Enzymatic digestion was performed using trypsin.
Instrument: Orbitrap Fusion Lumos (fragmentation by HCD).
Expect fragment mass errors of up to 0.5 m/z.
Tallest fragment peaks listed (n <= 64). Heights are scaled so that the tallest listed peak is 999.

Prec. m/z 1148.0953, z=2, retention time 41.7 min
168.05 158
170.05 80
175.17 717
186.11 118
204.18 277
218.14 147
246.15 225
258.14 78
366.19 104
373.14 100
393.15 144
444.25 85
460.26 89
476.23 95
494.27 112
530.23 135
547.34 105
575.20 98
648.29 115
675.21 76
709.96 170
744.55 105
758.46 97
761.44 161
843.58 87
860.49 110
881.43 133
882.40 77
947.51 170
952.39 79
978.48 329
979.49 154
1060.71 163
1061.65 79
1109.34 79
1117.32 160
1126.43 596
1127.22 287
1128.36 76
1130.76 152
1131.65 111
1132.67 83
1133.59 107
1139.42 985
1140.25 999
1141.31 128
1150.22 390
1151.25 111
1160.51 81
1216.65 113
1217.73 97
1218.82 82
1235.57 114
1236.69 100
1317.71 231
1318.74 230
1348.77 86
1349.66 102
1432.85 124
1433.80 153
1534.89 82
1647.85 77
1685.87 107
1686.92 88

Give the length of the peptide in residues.
21 residues in total.

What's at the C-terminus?
Arginine, i.e. R.

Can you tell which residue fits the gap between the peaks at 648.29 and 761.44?
gap=113.15; residue=leucine or isoleucine (L/I); residue mass=113.08

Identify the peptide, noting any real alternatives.
NMFTVNRDTGVISVLTSGLDR
Confidence in the match: 99%

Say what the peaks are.
175.17	y1
460.26	y4
547.34	y5
648.29	y6
761.44	y7
860.49	y8
947.51	y9
1060.71	y10
1216.65	y12
1317.71	y13
1432.85	y14
952.39	y18++
246.15	b2
393.15	b3
494.27	b4
978.48	b8
1235.57	b11
1348.77	b12
675.21	b12++
1534.89	b14
1647.85	b15
1685.87	y16-NH3
476.23	b4-H2O
575.20	b5-H2O
218.14	a2
1139.42	prec-H2O++
979.49	b8 iso1
1217.73	y12 iso1
1236.69	b11 iso1
1318.74	y13 iso1
1686.92	y16-NH3 iso1

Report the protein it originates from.
Cadherin-1 (Cdh1, P09803), residues 317 to 337.

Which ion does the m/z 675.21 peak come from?
m/z 675.21 is identified as b12++, representing the first 12 residues (NMFTVNRDTGVI), charge 2+.

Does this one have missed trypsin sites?
1: after R7.

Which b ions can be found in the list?
b2, b3, b4, b8, b11, b12, b14 and b15.